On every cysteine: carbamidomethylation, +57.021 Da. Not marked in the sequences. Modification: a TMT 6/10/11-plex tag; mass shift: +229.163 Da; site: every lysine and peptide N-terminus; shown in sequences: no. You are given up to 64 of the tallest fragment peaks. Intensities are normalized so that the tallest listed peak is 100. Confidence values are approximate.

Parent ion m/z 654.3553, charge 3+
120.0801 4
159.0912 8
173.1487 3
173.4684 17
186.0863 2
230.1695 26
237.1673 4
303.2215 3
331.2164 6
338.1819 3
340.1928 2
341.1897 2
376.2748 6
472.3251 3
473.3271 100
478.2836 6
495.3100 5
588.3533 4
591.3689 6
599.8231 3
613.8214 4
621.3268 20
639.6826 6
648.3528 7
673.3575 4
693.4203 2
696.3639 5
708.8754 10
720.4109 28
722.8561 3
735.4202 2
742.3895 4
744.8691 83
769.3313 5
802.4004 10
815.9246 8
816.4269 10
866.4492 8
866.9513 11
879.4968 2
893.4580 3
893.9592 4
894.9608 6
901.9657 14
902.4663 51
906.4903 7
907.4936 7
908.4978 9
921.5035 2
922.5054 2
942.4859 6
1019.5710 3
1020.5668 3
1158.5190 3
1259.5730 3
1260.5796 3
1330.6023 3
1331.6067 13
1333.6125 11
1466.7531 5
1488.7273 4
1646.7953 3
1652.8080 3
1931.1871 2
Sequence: not identified

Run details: Derived from Thermochaetoides thermophila. The enzyme used for digestion was trypsin. For these measurements the instrument was Q Exactive Plus and fragmentation was done by HCD.